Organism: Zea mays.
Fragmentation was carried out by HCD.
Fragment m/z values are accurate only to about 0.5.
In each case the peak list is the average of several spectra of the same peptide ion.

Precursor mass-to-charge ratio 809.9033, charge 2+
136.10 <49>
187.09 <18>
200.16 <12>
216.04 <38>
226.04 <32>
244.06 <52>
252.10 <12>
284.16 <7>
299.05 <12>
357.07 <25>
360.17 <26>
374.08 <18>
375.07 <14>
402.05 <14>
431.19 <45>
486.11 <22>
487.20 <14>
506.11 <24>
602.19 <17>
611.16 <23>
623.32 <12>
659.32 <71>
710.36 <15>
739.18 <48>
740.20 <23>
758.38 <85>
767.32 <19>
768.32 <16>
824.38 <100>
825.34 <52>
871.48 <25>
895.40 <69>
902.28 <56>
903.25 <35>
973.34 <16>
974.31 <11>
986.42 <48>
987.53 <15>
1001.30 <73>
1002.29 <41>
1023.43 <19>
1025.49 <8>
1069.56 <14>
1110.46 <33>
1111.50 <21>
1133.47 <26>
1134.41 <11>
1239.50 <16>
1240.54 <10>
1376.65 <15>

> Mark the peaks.
360.17 = y3+, 431.19 = y4+, 659.32 = y6+, 758.38 = y7+, 871.48 = y8+, 986.42 = y9+, 1133.47 = y10+, 1376.65 = y12+, 357.07 = b3+, 486.11 = b4+, 244.06 = y2-NH3+, 987.53 = y9+ iso1, 1134.41 = y10+ iso1

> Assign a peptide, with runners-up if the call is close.
- LENEM(+15.99)DIVLDAVNK	very high

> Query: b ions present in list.
b3 and b4.

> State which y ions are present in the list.
y3, y4, y6, y7, y8, y9, y10 and y12.